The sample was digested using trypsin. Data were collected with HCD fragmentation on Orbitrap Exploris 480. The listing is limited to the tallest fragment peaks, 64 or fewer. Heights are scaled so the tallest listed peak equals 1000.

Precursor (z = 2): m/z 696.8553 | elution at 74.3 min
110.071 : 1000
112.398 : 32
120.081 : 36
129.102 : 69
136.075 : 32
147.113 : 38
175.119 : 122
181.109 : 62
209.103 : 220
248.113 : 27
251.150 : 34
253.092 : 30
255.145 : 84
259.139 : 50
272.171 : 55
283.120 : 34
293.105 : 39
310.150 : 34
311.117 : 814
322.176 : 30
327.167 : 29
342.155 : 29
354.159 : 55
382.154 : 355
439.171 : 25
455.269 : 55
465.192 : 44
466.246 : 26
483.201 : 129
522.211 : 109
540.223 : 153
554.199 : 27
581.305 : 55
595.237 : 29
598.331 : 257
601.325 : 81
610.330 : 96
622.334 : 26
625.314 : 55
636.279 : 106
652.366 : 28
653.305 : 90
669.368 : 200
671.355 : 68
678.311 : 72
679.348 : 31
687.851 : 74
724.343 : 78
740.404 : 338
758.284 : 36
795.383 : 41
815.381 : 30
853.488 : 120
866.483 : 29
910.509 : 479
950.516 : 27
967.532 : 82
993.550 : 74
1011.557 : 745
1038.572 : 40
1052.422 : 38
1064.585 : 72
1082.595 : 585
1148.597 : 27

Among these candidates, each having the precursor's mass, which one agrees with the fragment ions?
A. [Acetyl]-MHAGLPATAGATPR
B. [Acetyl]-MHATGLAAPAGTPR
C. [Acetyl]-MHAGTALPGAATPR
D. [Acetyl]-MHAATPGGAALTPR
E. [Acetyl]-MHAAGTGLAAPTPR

B - [Acetyl]-MHATGLAAPAGTPR. How many b and y ions does each candidate match? 8 for A, 17 for B, 12 for C, 7 for D and 7 for E.

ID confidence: high, 99%
Identified fragments: Imm-H (110.071) | y1 (175.119) | HA-28 internal (181.109) | HA internal (209.103) | y2-17 (255.145) | y2 (272.171) | a2 (283.120) | b2-18 (293.105) | HAT internal (310.150) | b2 (311.117) | PAGT internal (327.167) | a3 (354.159) | b3 (382.154) | b4-18 (465.192) | b4 (483.201) | b5-18 (522.211) | b5 (540.223) | y6-17 (581.305) | y6 (598.331) | y13-18(2+) (601.325) | y13(2+) (610.330) | a6 (625.314) | b6 (653.305) | y7 (669.368) | precursor-18(2+) (687.851) | b7 (724.343) | y8 (740.404) | b8 (795.383) | y9 (853.488) | y10 (910.509) | y11-18 (993.550) | y11 (1011.557) | y12-18 (1064.585) | y12 (1082.595)